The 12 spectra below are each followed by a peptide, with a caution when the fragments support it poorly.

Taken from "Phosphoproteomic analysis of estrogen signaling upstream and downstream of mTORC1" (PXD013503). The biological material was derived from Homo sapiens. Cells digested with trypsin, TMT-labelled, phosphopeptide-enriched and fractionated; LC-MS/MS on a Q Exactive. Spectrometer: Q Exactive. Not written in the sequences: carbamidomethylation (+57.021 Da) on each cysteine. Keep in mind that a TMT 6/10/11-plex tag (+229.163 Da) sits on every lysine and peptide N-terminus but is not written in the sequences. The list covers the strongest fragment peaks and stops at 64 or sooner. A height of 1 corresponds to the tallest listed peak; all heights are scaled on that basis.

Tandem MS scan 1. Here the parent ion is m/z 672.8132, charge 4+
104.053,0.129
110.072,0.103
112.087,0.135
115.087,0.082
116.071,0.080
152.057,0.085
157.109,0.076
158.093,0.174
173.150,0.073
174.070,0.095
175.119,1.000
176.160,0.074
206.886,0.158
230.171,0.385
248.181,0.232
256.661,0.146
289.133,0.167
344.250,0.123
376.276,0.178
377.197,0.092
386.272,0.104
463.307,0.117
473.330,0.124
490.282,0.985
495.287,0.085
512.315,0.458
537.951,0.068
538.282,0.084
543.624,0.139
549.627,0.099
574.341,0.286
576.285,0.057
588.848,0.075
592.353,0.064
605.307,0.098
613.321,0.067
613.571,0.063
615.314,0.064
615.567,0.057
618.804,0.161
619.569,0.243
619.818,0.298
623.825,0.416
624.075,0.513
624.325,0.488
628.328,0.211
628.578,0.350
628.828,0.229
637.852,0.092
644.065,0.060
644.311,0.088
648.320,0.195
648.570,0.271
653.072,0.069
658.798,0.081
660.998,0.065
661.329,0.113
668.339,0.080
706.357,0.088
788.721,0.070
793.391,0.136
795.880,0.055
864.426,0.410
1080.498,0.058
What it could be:
- RGS[+79.9663]PHRGS[+79.9663]LDRTDASTDLAMR	85%
- RGS[+79.9663]PHRGSLDRT[+79.9663]DASTDLAMR	15%
These differ only in where the modification sits.
PTMs: phosphorylation on S3 and phosphorylation on S8 | Formula: C99[13C]4H177N36[15N]O41P2S | Calculated mass: 2687.2203 Da
Ion assignments (top candidate):
mz,ion
104.053,imm M
110.072,imm H
112.087,imm R-NH3
157.109,y1-H2O
158.093,y1-NH3
175.119,y1
230.171,tag ion
256.661,b3-H3PO4++
289.133,y2-NH3
377.197,y3
386.272,b1
490.282,y4
512.315,b3-H3PO4
605.307,y5
618.804,y11++
648.320,precursor-H3PO4++++
648.570,precursor-H3PO4++++ M+1
706.357,y6
793.391,y7
864.426,y8
1080.498,y10

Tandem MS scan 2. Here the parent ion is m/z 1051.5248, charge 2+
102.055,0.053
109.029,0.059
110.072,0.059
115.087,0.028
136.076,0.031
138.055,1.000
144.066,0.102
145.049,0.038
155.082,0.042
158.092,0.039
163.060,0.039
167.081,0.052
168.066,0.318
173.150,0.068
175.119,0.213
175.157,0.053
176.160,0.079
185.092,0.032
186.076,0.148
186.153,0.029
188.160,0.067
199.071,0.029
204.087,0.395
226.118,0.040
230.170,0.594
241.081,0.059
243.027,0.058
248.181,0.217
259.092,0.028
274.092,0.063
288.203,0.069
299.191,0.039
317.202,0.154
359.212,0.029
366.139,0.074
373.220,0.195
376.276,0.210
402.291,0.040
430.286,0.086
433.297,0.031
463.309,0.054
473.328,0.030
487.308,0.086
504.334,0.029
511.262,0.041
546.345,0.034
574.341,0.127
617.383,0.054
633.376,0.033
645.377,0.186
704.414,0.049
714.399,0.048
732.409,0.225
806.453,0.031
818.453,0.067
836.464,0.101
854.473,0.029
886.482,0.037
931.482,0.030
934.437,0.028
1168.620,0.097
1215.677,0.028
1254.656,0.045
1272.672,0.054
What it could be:
- SLGSASPGPGQPPLSS[+79.9663]PTR	85%
- SLGSASPGPGQPPLS[+79.9663]SPTR	10%
These differ only in where the modification sits.
PTMs: phosphorylation on S16 | Formula: C84[13C]4H146N24[15N]O32P | Calculated mass: 2101.0408 Da
Ion assignments (top candidate):
mz,ion
158.092,y1-NH3
175.119,y1
230.170,tag ion
317.202,b1
373.220,y3
402.291,a2
430.286,b2
487.308,b3
546.345,a4
574.341,b4
617.383,a5
645.377,b5
704.414,a6
714.399,b6-H2O
732.409,b6
836.464,y8-H3PO4
886.482,b8
934.437,y8
1168.620,b11
1272.672,y13-H3PO4

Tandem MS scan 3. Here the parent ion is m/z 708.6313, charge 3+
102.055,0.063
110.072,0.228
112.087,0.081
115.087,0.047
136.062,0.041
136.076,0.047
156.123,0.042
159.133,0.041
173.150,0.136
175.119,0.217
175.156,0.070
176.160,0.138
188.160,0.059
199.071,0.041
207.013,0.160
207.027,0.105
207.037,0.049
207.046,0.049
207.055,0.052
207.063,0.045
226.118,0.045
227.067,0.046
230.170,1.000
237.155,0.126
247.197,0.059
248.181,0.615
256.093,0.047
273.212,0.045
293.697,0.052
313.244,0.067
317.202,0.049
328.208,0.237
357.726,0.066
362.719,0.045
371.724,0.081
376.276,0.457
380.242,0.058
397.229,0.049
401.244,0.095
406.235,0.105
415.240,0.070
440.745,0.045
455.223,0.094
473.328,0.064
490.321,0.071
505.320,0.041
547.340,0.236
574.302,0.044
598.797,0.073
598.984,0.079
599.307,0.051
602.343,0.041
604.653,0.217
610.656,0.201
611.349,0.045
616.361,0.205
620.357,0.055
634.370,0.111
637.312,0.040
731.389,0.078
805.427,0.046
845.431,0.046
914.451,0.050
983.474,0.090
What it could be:
- SRLS[+79.9663]SS[+79.9663]SSNDS[+79.9663]GNK	30%
- SRLS[+79.9663]SSSS[+79.9663]NDS[+79.9663]GNK	25%
- SRLS[+79.9663]SSS[+79.9663]SNDS[+79.9663]GNK	20%
These differ only in where the modification sits.
Ion assignments (top candidate):
mz,ion
112.087,imm R-NH3
230.170,tag ion
237.155,b2++
293.697,b3++
317.202,b1
328.208,b4-H3PO4++
371.724,b5-H3PO4++
376.276,y1
455.223,b6-H3PO4++
490.321,y2
547.340,y3
616.361,y4-H3PO4
731.389,y5-H3PO4
845.431,y6-H3PO4

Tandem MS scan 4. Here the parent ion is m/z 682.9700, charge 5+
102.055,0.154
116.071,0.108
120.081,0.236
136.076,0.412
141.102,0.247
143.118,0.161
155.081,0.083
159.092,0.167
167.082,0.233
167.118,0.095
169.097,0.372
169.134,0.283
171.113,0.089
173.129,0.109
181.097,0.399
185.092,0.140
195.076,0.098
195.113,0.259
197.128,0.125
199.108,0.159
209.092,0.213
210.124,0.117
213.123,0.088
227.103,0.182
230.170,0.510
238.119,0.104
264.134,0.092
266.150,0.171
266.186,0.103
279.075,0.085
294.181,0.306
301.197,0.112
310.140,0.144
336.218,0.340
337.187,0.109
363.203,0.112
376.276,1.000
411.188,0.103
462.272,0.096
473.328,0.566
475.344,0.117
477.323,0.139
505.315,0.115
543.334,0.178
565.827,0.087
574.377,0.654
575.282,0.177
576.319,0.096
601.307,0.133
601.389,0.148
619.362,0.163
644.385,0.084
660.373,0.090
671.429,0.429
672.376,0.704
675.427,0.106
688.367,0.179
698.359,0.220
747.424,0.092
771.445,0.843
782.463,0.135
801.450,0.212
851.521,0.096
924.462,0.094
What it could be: not identified

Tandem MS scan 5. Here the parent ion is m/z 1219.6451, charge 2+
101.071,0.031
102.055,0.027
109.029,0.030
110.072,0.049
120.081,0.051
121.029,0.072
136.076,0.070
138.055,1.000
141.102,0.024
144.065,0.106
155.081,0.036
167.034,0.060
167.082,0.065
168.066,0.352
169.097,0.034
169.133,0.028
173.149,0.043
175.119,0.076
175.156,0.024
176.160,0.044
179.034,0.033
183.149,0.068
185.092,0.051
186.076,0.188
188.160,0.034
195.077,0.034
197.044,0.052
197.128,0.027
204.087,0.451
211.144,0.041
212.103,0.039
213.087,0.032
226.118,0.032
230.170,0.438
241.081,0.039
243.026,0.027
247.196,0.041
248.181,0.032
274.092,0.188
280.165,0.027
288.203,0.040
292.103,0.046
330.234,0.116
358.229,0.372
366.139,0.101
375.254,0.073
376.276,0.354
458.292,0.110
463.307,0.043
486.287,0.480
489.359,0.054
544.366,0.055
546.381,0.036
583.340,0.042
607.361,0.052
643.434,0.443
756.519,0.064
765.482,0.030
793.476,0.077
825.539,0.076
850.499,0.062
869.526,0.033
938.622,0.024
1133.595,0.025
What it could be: no peptide assigned

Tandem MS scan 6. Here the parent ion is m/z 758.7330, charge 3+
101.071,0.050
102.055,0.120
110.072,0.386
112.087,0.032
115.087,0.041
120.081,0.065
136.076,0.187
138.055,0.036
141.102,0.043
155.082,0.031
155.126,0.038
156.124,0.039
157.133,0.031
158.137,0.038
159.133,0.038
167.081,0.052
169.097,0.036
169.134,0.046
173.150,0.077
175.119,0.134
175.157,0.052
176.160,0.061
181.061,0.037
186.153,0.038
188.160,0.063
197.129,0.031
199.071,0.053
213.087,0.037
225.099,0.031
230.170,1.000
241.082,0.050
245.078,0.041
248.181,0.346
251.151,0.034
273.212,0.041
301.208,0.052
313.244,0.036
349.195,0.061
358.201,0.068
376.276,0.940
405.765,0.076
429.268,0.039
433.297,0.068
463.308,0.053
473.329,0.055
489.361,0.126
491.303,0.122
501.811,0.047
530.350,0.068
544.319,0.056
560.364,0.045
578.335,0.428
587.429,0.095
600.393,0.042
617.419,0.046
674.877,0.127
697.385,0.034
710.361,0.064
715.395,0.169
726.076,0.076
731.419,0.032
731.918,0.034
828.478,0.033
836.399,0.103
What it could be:
- KGPS[+79.9663]GYGFNLHSDK	99%
PTMs: phosphorylation on S4 | Formula: C91[13C]12H160N22[15N]3O30P | Calculated mass: 2273.1814 Da
Ion assignments:
mz,ion
110.072,imm H
120.081,imm F
136.076,imm Y
155.082,internal GP
225.099,internal HS
230.170,tag ion
251.151,internal LH
349.195,y4-H2O++
358.201,y4++
376.276,y1
405.765,b4-H3PO4++
491.303,y2
544.319,b7-H3PO4++
578.335,y3
587.429,b1
674.877,b9-H3PO4++
697.385,y4-H2O
715.395,y4
726.076,precursor-H3PO4+++
731.419,b10-H3PO4++
731.918,b10-H3PO4++ M+1
828.478,y5

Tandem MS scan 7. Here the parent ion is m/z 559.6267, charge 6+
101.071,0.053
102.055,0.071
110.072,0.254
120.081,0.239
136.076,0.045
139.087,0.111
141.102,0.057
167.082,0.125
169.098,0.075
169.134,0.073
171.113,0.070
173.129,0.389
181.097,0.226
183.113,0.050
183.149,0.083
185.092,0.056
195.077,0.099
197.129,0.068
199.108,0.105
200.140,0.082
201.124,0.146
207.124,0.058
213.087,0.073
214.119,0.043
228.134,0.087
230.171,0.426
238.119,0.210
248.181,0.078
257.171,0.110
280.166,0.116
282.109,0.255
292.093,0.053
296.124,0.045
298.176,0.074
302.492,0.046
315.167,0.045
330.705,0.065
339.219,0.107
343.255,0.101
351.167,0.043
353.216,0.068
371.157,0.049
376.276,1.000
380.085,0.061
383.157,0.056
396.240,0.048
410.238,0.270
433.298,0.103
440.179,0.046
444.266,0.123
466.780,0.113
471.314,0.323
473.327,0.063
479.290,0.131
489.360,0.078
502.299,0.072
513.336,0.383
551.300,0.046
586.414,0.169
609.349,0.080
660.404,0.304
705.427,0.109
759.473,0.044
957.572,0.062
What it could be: not identified

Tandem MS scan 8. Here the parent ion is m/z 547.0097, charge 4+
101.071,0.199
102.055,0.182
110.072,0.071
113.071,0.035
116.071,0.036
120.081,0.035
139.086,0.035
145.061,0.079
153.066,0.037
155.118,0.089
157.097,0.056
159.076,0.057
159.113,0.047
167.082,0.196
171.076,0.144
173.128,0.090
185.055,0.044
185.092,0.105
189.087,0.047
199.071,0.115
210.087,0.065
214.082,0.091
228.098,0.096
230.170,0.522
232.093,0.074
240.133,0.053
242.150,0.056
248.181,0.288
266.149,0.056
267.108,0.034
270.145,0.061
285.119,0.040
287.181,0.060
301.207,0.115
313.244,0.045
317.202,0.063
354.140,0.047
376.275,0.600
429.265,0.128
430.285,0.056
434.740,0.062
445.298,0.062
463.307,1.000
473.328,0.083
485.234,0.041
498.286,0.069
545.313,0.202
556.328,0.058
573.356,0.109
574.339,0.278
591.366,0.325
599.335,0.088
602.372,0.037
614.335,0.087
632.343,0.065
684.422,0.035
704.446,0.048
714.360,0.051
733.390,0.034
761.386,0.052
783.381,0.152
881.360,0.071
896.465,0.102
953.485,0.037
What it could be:
- AQS[+79.9663]TDS[+79.9663]LGTSGSLQSK	60%
- AQST[+79.9663]DS[+79.9663]LGTSGSLQSK	10%
- AQS[+79.9663]TDSLGTS[+79.9663]GSLQSK	10%
- AQS[+79.9663]TDSLGT[+79.9663]SGSLQSK	5%
These differ only in where the modification sits.
Ion assignments (top candidate):
mz,ion
101.071,imm Q
145.061,internal SG
159.076,internal GT
171.076,internal TS-H2O
189.087,internal TS
214.082,internal SGS-H2O
230.170,tag ion
232.093,internal SGS
242.150,internal LQ
287.181,y3-H2O++
301.207,b1
376.275,y1
429.265,b2
445.298,y2-H2O
463.307,y2
498.286,b3-H3PO4
573.356,y3-H2O
574.339,y3-NH3
591.366,y3
599.335,b4-H3PO4
704.446,y4
714.360,b5-H3PO4
881.360,b6-H3PO4

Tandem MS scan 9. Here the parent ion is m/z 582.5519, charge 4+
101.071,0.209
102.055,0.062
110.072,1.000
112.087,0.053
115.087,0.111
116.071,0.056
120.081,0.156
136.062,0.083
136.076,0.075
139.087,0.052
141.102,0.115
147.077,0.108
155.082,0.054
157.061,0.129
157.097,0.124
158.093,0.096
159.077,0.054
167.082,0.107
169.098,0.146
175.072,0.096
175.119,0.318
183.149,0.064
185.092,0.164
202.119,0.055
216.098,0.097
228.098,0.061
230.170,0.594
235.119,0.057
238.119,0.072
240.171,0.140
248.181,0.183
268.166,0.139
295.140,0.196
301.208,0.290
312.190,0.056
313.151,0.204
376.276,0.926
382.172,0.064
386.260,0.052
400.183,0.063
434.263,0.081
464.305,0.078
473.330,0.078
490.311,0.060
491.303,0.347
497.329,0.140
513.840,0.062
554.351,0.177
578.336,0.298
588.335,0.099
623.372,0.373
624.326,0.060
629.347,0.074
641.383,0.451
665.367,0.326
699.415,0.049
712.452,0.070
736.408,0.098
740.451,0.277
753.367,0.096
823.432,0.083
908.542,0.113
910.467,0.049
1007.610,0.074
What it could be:
- APVGSVVS[+79.9663]VPSQSSASSDK	70%
- APVGSVVSVPS[+79.9663]QSSASSDK	20%
These differ only in where the modification sits.
Ion assignments (top candidate):
mz,ion
101.071,imm Q
230.170,tag ion
295.140,internal PSQ-H2O
301.208,b1
313.151,internal PSQ
376.276,y1
400.183,internal PSQS
491.303,y2
497.329,b3
554.351,b4
578.336,y3
623.372,b5-H2O
641.383,b5
665.367,y4
712.452,a6
736.408,y5
740.451,b6
823.432,y6
908.542,b8-H3PO4
910.467,y7
1007.610,b9-H3PO4

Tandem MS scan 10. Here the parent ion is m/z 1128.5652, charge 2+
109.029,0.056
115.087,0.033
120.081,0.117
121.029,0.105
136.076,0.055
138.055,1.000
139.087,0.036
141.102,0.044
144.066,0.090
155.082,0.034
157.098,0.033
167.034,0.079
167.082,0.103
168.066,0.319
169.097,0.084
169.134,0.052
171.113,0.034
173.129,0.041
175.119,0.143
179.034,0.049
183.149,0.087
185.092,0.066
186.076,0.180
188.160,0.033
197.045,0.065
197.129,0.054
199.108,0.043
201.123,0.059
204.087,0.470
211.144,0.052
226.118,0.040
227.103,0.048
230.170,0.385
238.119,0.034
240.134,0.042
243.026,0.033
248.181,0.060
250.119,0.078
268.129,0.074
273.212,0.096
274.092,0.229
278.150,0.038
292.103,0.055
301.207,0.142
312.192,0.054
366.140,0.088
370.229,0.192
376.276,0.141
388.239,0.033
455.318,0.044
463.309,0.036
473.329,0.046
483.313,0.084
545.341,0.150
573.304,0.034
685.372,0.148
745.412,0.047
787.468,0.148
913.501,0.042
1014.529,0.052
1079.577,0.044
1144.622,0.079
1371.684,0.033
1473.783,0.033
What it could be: not identified

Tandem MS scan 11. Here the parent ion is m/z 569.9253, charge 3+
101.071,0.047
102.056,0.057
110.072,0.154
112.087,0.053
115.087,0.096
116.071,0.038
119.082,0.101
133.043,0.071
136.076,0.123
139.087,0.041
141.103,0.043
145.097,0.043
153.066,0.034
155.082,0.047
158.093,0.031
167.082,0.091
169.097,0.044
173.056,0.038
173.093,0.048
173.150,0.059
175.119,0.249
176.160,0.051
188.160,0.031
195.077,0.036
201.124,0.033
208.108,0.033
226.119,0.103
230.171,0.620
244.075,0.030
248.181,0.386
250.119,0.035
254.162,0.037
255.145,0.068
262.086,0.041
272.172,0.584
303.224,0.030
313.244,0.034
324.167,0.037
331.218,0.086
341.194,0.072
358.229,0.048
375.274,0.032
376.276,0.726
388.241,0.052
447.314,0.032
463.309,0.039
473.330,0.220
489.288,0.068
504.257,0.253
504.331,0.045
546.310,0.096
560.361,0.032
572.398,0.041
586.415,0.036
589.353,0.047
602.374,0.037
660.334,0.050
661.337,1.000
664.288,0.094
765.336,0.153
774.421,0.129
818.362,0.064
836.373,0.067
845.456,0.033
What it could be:
- TGTGDIATCYS[+79.9663]PR	99%
PTMs: phosphorylation on S11 | Formula: C65[13C]4H112N18[15N]O27PS | Calculated mass: 1706.7538 Da
Ion assignments:
mz,ion
112.087,imm R-NH3
133.043,imm C(cam)
136.076,imm Y
145.097,internal AT-CO
155.082,internal AT-H2O
158.093,y1-NH3
173.056,internal GD
173.093,internal AT
175.119,y1
230.171,tag ion
244.075,internal TC-H2O
254.162,y2-H2O
255.145,y2-NH3
262.086,internal TC
272.172,y2
303.224,a1
331.218,b1
341.194,y3-H3PO4
388.241,b2
489.288,b3
504.257,y4-H3PO4
546.310,b4
661.337,b5
664.288,y5-H3PO4
765.336,y6-H3PO4
774.421,b6
836.373,y7-H3PO4
845.456,b7

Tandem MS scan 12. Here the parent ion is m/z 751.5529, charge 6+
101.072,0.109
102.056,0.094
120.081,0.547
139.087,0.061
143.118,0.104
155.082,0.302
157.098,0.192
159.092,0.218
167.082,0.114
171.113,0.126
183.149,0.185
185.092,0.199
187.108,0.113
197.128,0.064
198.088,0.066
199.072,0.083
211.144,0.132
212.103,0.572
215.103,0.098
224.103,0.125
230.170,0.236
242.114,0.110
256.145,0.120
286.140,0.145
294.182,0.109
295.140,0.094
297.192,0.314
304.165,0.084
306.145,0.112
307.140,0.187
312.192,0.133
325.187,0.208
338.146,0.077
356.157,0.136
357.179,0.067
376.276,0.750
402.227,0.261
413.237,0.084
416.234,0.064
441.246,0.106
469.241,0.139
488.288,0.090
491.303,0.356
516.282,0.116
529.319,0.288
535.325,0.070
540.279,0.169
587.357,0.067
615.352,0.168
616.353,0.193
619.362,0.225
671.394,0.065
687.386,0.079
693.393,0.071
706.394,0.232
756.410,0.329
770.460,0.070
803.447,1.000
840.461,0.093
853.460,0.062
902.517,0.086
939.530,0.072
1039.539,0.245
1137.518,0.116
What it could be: unidentified